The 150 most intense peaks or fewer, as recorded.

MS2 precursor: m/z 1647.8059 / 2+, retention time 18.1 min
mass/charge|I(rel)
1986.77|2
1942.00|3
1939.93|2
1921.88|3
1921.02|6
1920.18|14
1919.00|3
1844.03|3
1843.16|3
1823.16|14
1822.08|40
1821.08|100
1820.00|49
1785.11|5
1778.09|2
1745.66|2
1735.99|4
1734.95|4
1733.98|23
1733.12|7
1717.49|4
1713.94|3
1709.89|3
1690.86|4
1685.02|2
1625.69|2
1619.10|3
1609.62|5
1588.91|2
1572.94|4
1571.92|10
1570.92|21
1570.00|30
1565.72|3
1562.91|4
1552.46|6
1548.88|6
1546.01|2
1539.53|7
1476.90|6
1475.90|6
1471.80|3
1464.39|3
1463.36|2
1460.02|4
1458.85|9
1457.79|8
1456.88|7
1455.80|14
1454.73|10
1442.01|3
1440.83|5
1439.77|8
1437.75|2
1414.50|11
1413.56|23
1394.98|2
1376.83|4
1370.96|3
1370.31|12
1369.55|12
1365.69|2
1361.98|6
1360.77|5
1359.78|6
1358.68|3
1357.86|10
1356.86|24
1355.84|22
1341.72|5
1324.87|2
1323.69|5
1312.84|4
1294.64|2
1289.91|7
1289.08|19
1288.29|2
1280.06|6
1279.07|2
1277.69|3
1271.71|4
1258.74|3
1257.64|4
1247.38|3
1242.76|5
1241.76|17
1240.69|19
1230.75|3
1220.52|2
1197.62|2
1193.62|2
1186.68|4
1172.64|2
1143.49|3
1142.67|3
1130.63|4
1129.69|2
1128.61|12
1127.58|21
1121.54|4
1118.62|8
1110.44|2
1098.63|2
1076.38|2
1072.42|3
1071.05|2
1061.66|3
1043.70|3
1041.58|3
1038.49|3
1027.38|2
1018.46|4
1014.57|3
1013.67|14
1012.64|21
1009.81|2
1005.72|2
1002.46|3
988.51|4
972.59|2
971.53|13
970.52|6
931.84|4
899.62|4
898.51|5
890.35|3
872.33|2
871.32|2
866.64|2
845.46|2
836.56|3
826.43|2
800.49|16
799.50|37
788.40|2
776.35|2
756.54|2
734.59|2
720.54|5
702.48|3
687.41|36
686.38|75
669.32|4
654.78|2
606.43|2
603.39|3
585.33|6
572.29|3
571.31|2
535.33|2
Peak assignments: 686.38 [y5]; 799.50 [y6 +L]; 898.51 [y7 +V]; 1012.64 [y8 +N]; 1127.58 [y9 +D]; 1240.69 [y10 +L]; 1355.84 [y11 +D]; 1454.73 [y12 +V]; 1570.00 [y13 +D]; 1820.00 [y15 +SY]; 1919.00 [y16 +V]; 1369.55 [y24^2]; 1413.56 [y25^2 +S]; 720.54 [b7]; 1002.46 [b10 +PNA]; 1376.83 [b14]; 1475.90 [b15 +V]; 1562.91 [b16 +S]; 1939.93 [b19 +YDV]; 571.31 [y4-H2O]; 1437.75 [y12-NH3]; 702.48 [b7-H2O]; 1186.68 [b12-H2O]; 1257.64 [b13-H2O]; 1359.78 [b14-NH3]; 1457.79 [b15-H2O]; 1458.85 [b15-NH3]; 687.41 [y5 iso1]; 800.49 [y6 iso1]; 899.62 [y7 iso1]; 1013.67 [y8 iso1]; 1128.61 [y9 iso1]; 1241.76 [y10 iso1]; 1360.77 [b14-NH3 iso1]; 1460.02 [b15-NH3 iso1]; 1476.90 [b15 iso1]; 1570.92 [y13 iso1]
Peptide candidates:
1) LSAVVSYPNADSATVSYDVDLDNVLPEWVR, 0.99
Intensity explained: 45% | Backbone bonds with an ion: 16 of 29 | Order taken from the database: L1-V5, P8-A10, D11-T14, P26-R30

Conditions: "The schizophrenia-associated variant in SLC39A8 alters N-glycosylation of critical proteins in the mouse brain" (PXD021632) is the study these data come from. Recorded for this sample: organism: Mus musculus; material: cerebral cortex; time: adult; extract: N-glycopeptides (HILIC and multi-lectin enrichment, PNGase F deglycosylated); fraction: 8. Enzyme: trypsin. The instrument was Orbitrap Fusion Lumos, and the fragmentation method was CID. Low-resolution MS/MS; allow 0.5 m/z on fragment masses.